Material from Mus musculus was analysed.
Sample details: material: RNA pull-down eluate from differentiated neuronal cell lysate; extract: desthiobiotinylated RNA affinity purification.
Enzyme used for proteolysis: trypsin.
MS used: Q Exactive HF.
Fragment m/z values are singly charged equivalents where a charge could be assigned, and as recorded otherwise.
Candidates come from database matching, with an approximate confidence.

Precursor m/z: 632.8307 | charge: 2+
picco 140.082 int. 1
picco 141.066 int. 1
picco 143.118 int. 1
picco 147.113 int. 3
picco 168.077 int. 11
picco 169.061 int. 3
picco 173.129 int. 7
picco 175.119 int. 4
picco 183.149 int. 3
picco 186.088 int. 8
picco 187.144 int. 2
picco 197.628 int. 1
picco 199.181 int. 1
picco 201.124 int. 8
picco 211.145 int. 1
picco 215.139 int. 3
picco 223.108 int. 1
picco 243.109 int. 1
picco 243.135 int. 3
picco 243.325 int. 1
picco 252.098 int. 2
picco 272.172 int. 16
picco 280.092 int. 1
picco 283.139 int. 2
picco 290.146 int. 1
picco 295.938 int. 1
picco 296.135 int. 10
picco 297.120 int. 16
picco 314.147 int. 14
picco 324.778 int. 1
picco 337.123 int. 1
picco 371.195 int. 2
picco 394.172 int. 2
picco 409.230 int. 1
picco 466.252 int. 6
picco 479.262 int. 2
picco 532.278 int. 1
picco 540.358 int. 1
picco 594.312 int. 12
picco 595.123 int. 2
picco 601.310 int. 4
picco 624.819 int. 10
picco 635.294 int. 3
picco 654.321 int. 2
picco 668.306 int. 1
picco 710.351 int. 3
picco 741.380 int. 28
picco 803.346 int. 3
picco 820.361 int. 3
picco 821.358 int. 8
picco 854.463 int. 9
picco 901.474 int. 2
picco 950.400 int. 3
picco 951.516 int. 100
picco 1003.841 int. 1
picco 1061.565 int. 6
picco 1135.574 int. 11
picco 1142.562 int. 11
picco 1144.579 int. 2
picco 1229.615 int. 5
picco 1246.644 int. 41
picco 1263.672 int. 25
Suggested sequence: QGQPLFQGHPR
Posterior probability: 99%
Mods: none; Molecular formula: C56H85N19O15; Theoretical neutral mass: 1263.6473 Da; Mass error: -0.3 ppm; Intensity explained: 56%; From protein: Collagen alpha-5(VI) chain (Col6a5, A6H584); Protein positions: 1238-1248; Organism: Mus musculus; Neutral mass: 1263.647 Da; Order not shown by the fragments: Q1-G2
Fragment annotation: 175.119 [y1] | 272.172 [y2] | 409.230 [y3] | 466.252 [y4] | 594.312 [y5] | 741.380 [y6] | 371.195 [y6 2+] | 854.463 [y7] | 951.516 [y8] | 186.088 [b2] | 314.147 [b3] | 168.077 [b2-H2O] | 169.061 [b2-NH3] | 296.135 [b3-H2O] | 297.120 [b3-NH3] | 394.172 [b4-NH3] | 654.321 [b6-NH3] | 183.149 [internal-PL-CO] | 211.145 [internal-PL] | 283.139 [internal-GQP]